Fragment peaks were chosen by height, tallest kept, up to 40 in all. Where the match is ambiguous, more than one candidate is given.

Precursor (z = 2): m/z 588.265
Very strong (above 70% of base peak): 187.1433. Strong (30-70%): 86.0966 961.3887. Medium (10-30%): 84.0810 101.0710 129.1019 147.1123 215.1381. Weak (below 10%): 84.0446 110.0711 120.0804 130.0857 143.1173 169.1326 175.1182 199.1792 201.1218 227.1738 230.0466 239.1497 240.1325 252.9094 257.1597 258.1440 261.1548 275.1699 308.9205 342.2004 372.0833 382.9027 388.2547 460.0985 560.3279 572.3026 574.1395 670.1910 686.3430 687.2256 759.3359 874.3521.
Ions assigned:
147.1123 → y1 +K
874.3521 → y8
961.3887 → y9 +S
215.1381 → b2 +TL
129.1019 → y1-H2O
130.0857 → y1-NH3
187.1433 → a2
201.1218 → internal LS
84.0810 → imm K-NH3
86.0966 → imm L/I
Best match: TLSM[+15.9949]AGSYSDK (prob. 90%)
Mods: oxidation on M4 | Intensity explained: 67% | Backbone bonds with an ion: 3 of 10 | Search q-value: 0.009 | Protein: Protein ZDS1 (ZDS1, P50111) | Residues: 305-315 | Species: Saccharomyces cerevisiae

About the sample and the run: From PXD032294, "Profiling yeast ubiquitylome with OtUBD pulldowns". Species of origin: Saccharomyces cerevisiae. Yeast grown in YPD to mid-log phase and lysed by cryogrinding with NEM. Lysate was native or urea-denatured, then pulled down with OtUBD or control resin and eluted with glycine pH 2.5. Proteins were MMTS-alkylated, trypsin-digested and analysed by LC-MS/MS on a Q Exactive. Sample details: material: whole cell lysate, affinity pulldown eluate; medium: YPD; time: mid-exponential phase. Proteins were subjected to digestion with trypsin. The instrument in this experiment was Q Exactive.